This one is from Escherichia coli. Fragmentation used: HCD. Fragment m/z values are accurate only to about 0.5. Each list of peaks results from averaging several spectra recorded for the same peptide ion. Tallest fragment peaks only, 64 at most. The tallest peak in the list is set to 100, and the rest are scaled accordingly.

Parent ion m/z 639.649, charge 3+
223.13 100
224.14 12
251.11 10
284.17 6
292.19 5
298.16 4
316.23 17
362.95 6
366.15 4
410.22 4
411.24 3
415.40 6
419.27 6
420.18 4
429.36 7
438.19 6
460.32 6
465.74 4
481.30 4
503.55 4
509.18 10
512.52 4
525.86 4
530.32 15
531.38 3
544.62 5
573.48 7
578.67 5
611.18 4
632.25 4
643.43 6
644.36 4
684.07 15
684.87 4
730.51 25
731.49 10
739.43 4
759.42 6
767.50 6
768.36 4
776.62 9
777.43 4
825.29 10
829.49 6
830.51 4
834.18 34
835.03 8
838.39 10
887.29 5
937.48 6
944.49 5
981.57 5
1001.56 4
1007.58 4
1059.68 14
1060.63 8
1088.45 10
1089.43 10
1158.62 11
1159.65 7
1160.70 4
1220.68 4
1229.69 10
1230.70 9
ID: SYDGQHAVDDVSL(+6.02)TIYK
Confidence in the match: 99%
PTMs: a heavy SILAC label on L13
Molecular formula: C78[13C]6H127N21O30
Matched intensity: 57%
Bond coverage: 10 of 16
Identified fragments: 223.13 a2 | 251.11 b2 | 292.19 y2-H2O | 366.15 b3 | 415.40 y7++ | 530.32 y9++ | 643.43 y5 | 684.07 y12++ | 730.51 y6 | 731.49 y6 M+1 | 759.42 b7 | 776.62 y14++ | 829.49 y7 | 834.18 y15++ | 944.49 y8 | 1059.68 y9 | 1060.63 y9 M+1 | 1088.45 b10 | 1158.62 y10 | 1159.65 y10 M+1 | 1229.69 y11 | 1230.70 y11 M+1